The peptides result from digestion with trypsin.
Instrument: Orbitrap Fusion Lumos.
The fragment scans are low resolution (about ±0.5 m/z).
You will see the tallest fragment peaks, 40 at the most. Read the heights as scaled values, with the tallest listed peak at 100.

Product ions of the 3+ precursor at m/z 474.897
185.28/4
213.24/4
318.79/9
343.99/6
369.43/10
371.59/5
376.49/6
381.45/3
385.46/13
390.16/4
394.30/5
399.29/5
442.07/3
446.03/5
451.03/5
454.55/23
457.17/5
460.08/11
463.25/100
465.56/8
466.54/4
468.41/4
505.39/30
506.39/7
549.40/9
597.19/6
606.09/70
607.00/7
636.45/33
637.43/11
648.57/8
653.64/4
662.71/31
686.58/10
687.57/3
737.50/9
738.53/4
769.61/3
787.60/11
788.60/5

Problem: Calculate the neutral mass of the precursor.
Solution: 1421.669 Da, the result of (m/z minus 1.00728) times 3.

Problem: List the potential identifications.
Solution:
1. VLKDETTMDENK (confidence 0.99)

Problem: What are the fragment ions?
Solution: a2 = 185.28, b2 = 213.24, y5(2+) = 318.79, b6(2+) = 343.99, y6(2+) = 369.43, b7-H2O(2+) = 385.46, b7(2+) = 394.30, b8(2+) = 460.08, y4 = 505.39, y4 M+1 = 506.39, y10(2+) = 606.09, y5 = 636.45, y5 M+1 = 637.43, y11(2+) = 662.71, b6 = 686.58, b6 M+1 = 687.57, y6 = 737.50, y6 M+1 = 738.53, b7-H2O = 769.61, b7 = 787.60, b7 M+1 = 788.60

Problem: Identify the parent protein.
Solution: Ubiquitin receptor RAD23 (SELMODRAFT_82644, D8R1C4), residues 52 to 63; number of other genes with the same peptide: 1.

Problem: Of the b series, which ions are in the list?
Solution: b2, b6, b7 and b8.